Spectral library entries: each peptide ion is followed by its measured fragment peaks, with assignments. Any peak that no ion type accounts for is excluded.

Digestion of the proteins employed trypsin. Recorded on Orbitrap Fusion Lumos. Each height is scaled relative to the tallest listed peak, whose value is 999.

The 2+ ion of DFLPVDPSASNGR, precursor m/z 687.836
	peak 120.080 21 = F immonium
	peak 169.133 239 = internal PV-CO
	peak 175.118 13 = y1
	peak 183.148 15 = internal LP-CO
	peak 197.128 105 = internal PV
	peak 211.141 12 = internal LP
	peak 213.087 13 = internal DP
	peak 232.139 11 = y2
	peak 235.107 463 = a2
	peak 263.102 413 = b2
	peak 312.155 310 = internal PVD
	peak 376.185 25 = b3
	peak 402.181 22 = y8++
	peak 425.241 21 = internal LPVD
	peak 433.215 27 = y4
	peak 504.253 22 = y5
	peak 556.786 38 = y11++
	peak 591.283 39 = y6
	peak 785.358 20 = y8-H2O
	peak 803.364 418 = y8
	peak 902.430 117 = y9
	peak 999.484 999 = y10
How sure: 99%

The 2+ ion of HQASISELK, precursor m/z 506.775
	peak 102.055 46 = E immonium
	peak 110.071 999 = H immonium
	peak 129.102 464 = y1-H2O
	peak 130.086 311 = y1-NH3
	peak 147.113 872 = y1
	peak 249.097 200 = b2-NH3
	peak 260.197 376 = y2
	peak 266.124 395 = b2
	peak 319.150 86 = b3-H2O
	peak 424.198 69 = b4
	peak 476.271 158 = y4
	peak 519.262 73 = b5-H2O
	peak 537.276 111 = b5
	peak 606.297 92 = b6-H2O
	peak 624.311 89 = b6
	peak 676.388 157 = y6
	peak 735.340 174 = b7-H2O
	peak 747.424 464 = y7
	peak 753.349 343 = b7
	peak 858.451 110 = y8-NH3
	peak 875.474 279 = y8
How sure: 99%

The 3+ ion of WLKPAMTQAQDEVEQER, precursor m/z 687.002
	peak 101.070 130 = Q immonium
	peak 159.091 139 = W immonium
	peak 175.119 199 = y1
	peak 201.124 160 = internal EV-CO
	peak 229.118 100 = internal EV
	peak 272.176 233 = a2
	peak 432.223 233 = y3
	peak 561.264 235 = y4
	peak 660.329 263 = y5
	peak 727.397 109 = b6
	peak 789.371 382 = y6
	peak 904.399 999 = y7
	peak 1015.431 183 = y8-NH3
	peak 1032.466 294 = y8
	peak 1103.499 250 = y9
How sure: 99%